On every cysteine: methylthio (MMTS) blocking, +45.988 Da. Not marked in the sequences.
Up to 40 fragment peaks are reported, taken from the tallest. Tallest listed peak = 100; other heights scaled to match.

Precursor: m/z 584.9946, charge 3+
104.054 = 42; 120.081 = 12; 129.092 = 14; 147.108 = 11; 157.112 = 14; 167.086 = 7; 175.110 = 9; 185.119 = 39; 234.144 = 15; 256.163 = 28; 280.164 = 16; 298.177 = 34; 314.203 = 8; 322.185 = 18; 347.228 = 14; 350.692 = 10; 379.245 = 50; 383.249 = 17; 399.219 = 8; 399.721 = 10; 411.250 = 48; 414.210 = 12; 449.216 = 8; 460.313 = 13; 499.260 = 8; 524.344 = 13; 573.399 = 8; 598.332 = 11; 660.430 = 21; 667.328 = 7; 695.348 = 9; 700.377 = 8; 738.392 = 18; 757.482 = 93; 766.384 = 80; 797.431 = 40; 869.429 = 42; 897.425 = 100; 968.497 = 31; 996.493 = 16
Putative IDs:
#1 AGERPPSAMVPSILISK (99%)
Modified residues: none; Error: +0.9 ppm; Matched intensity: 66%; Source protein: Glutathione hydrolase (GGT5, A0A8V1AD56); Order not fixed by the main ion series: A1-R4, P5-S7, S16-K17
Fragment matches:
* 104.054 = immonium M
* 234.144 = y2
* 280.164 = int(PSI-H2O)
* 298.177 = int(PSI)
* 347.228 = y3
* 379.245 = y7^2+
* 414.210 = b4
* 449.216 = b9^2+
* 460.313 = y4
* 524.344 = int(PSILI)
* 573.399 = y5
* 660.430 = y6
* 695.348 = b7
* 738.392 = a8
* 757.482 = y7
* 766.384 = b8
* 869.429 = a9
* 897.425 = b9
* 968.497 = a10
* 996.493 = b10

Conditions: The sample under study is from Gallus gallus. Proteins were proteolysed with trypsin. Instrument for these spectra: Q Exactive.